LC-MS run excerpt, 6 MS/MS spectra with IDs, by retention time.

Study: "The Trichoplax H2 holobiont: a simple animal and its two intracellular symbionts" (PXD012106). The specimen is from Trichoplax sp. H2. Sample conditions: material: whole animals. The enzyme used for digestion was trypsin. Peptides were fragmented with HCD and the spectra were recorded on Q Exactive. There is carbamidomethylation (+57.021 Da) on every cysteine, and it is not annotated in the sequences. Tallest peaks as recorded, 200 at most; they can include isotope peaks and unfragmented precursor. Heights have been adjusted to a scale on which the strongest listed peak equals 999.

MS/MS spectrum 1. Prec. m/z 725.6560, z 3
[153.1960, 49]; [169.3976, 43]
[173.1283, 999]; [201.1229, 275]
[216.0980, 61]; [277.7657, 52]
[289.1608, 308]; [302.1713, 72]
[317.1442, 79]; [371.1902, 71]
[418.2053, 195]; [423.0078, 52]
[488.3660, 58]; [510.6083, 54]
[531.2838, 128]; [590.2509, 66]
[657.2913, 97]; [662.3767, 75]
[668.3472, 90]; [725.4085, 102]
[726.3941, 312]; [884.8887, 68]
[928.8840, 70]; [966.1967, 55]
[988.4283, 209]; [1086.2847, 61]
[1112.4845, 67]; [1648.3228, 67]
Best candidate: SITSQETDSNNSNEHLENR, fairly confident, 90%
Monoisotopic mass: 2173.9472 Da
Precursor error: -0.5 ppm
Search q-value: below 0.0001
Source protein: CID domain-containing protein (TRIADDRAFT_60354, B3S7Z7)
Neutral mass: 2173.946 Da
Stretches of unproven order: S1-I2, S4-D8, S9-N10, N11-E14, N18-R19
Ion assignments: 173.1283 = a2, 201.1229 = b2, 216.0980 = internal-SQ, 289.1608 = y2, 302.1713 = b3, 317.1442 = internal-TSQ, 371.1902 = b4-H2O, 418.2053 = y3, 531.2838 = y4, 657.2913 = y11++, 668.3472 = y5, 884.8887 = y15-H2O++, 928.8840 = y16-NH3++, 1112.4845 = y9

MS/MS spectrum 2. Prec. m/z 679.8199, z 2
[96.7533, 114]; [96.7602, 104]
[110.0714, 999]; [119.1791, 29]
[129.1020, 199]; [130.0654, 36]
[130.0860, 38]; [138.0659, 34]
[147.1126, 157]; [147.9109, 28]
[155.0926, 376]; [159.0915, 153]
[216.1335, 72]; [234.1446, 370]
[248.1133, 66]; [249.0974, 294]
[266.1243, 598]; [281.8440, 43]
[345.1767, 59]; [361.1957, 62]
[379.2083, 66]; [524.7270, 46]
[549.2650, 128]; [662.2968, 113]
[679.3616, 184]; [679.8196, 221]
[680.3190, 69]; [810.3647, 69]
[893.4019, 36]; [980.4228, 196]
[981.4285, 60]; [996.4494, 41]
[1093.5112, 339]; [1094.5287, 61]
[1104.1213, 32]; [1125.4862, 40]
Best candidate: HQLSSEQWESK, confident, 99%
Monoisotopic mass: 1357.6262 Da
Precursor error: -0.7 ppm
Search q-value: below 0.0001
Source protein: FERM domain-containing protein (TRIADDRAFT_29123, B3S533)
Neutral mass: 1357.625 Da
Stretches of unproven order: H1-Q2, S5-Q7
Ion assignments: 110.0714 = imm H, 129.1020 = y1-H2O, 130.0860 = y1-NH3, 147.1126 = y1, 159.0915 = imm W, 216.1335 = y2-H2O, 234.1446 = y2, 248.1133 = b2-H2O, 249.0974 = b2-NH3, 266.1243 = b2, 345.1767 = y3-H2O, 361.1957 = b3-H2O, 379.2083 = b3, 549.2650 = y4, 679.8196 = precursor++, 680.3190 = precursor++ isotope, 810.3647 = b7, 893.4019 = y7, 980.4228 = y8, 981.4285 = y8 isotope, 996.4494 = b8, 1093.5112 = y9, 1125.4862 = b9

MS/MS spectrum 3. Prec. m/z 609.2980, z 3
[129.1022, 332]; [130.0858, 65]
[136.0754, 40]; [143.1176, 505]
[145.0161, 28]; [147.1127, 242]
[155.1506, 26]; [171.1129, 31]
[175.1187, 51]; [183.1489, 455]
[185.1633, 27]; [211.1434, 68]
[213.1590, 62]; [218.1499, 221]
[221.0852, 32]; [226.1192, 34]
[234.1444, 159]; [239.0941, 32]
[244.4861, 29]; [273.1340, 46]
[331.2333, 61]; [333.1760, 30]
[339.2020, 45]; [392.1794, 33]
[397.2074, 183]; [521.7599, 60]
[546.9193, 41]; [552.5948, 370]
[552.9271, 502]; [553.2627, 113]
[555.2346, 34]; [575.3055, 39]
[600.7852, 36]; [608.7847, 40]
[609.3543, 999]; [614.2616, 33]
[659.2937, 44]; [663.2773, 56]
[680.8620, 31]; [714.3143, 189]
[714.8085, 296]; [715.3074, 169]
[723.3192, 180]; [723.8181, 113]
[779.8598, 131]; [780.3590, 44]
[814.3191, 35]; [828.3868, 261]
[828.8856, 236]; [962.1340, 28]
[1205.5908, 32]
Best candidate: GIPIQCDHSKDEDIAK, confident, 99%
Monoisotopic mass: 1824.8676 Da
Precursor error: +2.5 ppm
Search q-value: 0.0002
Source protein: Dehydrogenase/reductase SDR family member 1 (TRIADDRAFT_23710, B3RV93)
Neutral mass: 1824.872 Da
Stretches of unproven order: G1-I2, C6-D7, H8-D11, E12-D13
Ion assignments: 129.1022 = y1-H2O, 130.0858 = y1-NH3, 143.1176 = a2, 147.1127 = y1, 171.1129 = b2, 183.1489 = internal-IP-CO, 211.1434 = internal-IP, 218.1499 = y2, 331.2333 = y3, 339.2020 = internal-PIQ, 521.7599 = y9++, 552.5948 = y14+++, 552.9271 = y14+++ isotope, 553.2627 = y14+++ 2nd isotope, 575.3055 = y5, 614.2616 = internal-PIQCD, 659.2937 = y11++, 714.3143 = y12-H2O++, 714.8085 = y12-NH3++, 715.3074 = y12-NH3++ isotope, 723.3192 = y12++, 723.8181 = y12++ isotope, 779.8598 = y13++, 780.3590 = y13++ isotope, 828.3868 = y14++, 828.8856 = y14++ isotope

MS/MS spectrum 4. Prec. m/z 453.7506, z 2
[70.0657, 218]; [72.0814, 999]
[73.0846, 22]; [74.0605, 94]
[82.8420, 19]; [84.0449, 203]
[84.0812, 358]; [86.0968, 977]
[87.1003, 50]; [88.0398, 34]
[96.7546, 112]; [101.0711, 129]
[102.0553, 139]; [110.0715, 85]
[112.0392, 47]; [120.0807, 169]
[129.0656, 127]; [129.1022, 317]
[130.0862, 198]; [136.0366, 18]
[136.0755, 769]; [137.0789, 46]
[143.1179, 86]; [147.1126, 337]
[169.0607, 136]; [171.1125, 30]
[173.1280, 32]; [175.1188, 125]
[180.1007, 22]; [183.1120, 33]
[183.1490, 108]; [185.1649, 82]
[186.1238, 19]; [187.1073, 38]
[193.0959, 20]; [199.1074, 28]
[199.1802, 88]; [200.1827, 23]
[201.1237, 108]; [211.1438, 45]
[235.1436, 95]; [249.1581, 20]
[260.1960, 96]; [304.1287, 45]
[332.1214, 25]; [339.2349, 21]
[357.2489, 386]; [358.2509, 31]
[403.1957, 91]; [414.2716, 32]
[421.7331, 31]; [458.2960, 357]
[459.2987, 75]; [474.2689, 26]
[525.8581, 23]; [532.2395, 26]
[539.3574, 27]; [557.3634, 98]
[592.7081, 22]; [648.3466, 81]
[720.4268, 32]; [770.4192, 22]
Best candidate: EGYVTPIK, confident, 99%
Monoisotopic mass: 905.4858 Da
Precursor error: +0.9 ppm
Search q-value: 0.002
Source protein: Cathepsin L (TRIADDRAFT_35658, B3RS81)
Neutral mass: 905.487 Da
Stretches of unproven order: E1-G2
Ion assignments: 70.0657 = imm P, 72.0814 = imm V, 73.0846 = imm V isotope, 74.0605 = imm T, 84.0449 = imm E-H2O, 84.0812 = imm K-NH3, 86.0968 = imm L/I, 87.1003 = imm L/I isotope, 102.0553 = a1, 129.1022 = y1-H2O, 130.0862 = y1-NH3, 136.0755 = imm Y, 137.0789 = imm Y isotope, 147.1126 = y1, 169.0607 = b2-H2O, 171.1125 = internal-TP-CO, 173.1280 = internal-VT-CO, 183.1120 = internal-VT-H2O, 183.1490 = internal-PI-CO, 199.1074 = internal-TP, 201.1237 = internal-VT, 211.1438 = internal-PI, 260.1960 = y2, 332.1214 = b3-H2O, 357.2489 = y3, 358.2509 = y3 isotope, 458.2960 = y4, 459.2987 = y4 isotope, 532.2395 = b5-H2O, 539.3574 = y5-H2O, 557.3634 = y5, 720.4268 = y6

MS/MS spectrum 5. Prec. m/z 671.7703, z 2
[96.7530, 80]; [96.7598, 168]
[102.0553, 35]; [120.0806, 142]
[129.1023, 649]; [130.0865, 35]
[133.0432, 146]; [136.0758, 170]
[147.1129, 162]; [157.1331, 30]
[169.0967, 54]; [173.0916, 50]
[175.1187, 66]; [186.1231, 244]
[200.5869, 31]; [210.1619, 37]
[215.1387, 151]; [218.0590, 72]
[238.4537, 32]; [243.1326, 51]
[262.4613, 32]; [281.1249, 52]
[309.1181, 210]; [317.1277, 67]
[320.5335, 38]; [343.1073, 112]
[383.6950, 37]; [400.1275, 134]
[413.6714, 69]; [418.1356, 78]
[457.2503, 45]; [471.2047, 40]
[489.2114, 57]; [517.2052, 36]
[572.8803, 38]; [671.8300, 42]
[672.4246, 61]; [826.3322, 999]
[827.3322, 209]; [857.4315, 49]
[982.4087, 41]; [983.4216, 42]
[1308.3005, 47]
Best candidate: EACGVPFSCCR, fairly confident, 90%
Monoisotopic mass: 1341.5264 Da
Precursor error: -0.3 ppm
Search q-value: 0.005
Source protein: Tetraspanin (TRIADDRAFT_64199, B3S624)
Neutral mass: 1341.526 Da
Stretches of unproven order: E1-C3, P6-C10
Ion assignments: 102.0553 = a1, 120.0806 = imm F, 133.0432 = imm C(cam), 173.0916 = a2, 175.1187 = y1, 317.1277 = internal-CGV, 343.1073 = b3-H2O, 400.1275 = b4-H2O, 413.6714 = y6++, 418.1356 = b4, 489.2114 = a5, 517.2052 = b5, 826.3322 = y6, 827.3322 = y6 isotope, 982.4087 = y8

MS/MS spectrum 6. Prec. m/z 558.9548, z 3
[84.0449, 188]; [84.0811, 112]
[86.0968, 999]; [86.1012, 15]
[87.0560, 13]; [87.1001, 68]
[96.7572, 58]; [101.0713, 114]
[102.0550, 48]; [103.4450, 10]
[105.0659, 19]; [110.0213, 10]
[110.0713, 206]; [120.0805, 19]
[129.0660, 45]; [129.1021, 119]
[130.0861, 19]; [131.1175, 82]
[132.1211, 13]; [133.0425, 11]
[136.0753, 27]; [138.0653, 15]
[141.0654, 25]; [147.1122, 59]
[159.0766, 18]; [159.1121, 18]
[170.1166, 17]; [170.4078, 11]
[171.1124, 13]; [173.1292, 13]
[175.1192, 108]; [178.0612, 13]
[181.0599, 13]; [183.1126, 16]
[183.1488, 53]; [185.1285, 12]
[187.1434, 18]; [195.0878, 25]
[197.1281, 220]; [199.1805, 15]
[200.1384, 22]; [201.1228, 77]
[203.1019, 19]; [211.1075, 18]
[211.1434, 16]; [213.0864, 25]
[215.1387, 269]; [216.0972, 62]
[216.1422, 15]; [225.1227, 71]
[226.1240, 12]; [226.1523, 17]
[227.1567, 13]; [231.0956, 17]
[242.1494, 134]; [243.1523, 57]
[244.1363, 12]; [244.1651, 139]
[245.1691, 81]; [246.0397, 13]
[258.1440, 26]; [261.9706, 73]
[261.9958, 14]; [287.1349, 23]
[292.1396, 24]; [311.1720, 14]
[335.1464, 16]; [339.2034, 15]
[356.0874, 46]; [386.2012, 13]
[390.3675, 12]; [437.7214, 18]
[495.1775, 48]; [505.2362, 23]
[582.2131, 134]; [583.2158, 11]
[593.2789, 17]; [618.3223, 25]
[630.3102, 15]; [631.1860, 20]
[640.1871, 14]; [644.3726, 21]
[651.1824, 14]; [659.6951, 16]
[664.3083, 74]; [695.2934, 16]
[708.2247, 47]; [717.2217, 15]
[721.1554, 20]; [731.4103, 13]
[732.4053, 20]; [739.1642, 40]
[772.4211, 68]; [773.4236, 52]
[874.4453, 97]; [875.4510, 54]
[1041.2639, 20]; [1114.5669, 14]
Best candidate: SQAVSSIQPLATCNAK, fairly confident, 90%
Monoisotopic mass: 1673.8407 Da
Precursor error: +1.1 ppm
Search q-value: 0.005
Source protein: Solute carrier organic anion transporter family member (TRIADDRAFT_1068, B3RLL1)
Neutral mass: 1673.843 Da
Stretches of unproven order: S1-Q2, S5-Q8, P9-L10, T12-A15
Ion assignments: 84.0449 = imm Q-NH3, 84.0811 = imm K-NH3, 86.0968 = imm L/I, 87.0560 = imm N, 87.1001 = imm L/I isotope, 101.0713 = imm Q, 129.1021 = y1-H2O, 130.0861 = y1-NH3, 133.0425 = imm C(cam), 147.1122 = y1, 200.1384 = y2-H2O, 201.1228 = y2-NH3, 216.0972 = b2, 258.1440 = internal-AVS, 287.1349 = b3, 339.2034 = internal-IQP, 386.2012 = b4, 437.7214 = y8++, 593.2789 = y5, 664.3083 = y6, 874.4453 = y8, 875.4510 = y8 isotope